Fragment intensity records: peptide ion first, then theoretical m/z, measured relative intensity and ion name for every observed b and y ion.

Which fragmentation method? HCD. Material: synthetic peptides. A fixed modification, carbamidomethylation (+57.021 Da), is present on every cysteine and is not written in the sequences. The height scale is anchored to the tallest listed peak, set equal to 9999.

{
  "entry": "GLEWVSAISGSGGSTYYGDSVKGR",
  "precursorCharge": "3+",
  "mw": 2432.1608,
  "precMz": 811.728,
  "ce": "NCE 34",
  "mz": [171.113,175.119,232.140,300.155,360.235,459.304,486.235,522.759,546.336,585.303,616.799,645.310,661.363,673.820,717.336,718.384,743.372,745.847,789.363,845.905,881.448,924.940,974.474,1044.511,1087.542,1145.559,1201.585,1232.591,1289.612,1346.634,1490.687,1577.719,1690.803],
  "intensity": [6000,1999,4499,4899,2800,500,2199,800,7201,1000,400,600,1200,1000,1100,8500,500,2099,4499,1400,9999,2800,900,4599,500,3501,400,1999,2199,3899,2900,3798,300],
  "assignment": ["b2","y1","y2","b3","y3","y4","b4","y9²⁺","y5","b5","y11²⁺","y12²⁺","y6","y13²⁺","y14²⁺","y7","b7","y15²⁺","y16²⁺","y17²⁺","y8","y19²⁺","y20²⁺","y9","b11","y10","b13","y11","y12","y13","y15","y16","y17"]
}

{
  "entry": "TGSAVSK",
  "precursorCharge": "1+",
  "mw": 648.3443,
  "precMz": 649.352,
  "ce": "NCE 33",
  "mz": [147.113,159.076,234.145,246.108,317.146,333.213,404.250,416.214,491.282,503.246,548.304],
  "intensity": [1600,1400,8398,3601,9999,4599,1899,4299,1300,1200,800],
  "assignment": ["y1","b2","y2","b3","b4","y3","y4","b5","y5","b6","y6"]
}

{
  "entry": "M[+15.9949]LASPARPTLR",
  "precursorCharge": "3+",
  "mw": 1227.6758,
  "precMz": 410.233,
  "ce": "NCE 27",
  "mz": [175.119,261.127,332.164,357.224,405.751,449.267,484.785,486.303,541.327],
  "intensity": [600,600,300,300,2500,3200,9999,700,2700],
  "assignment": ["y1","b2","b3","y6²⁺","y7²⁺","y8²⁺","y9²⁺","y4","y10²⁺"]
}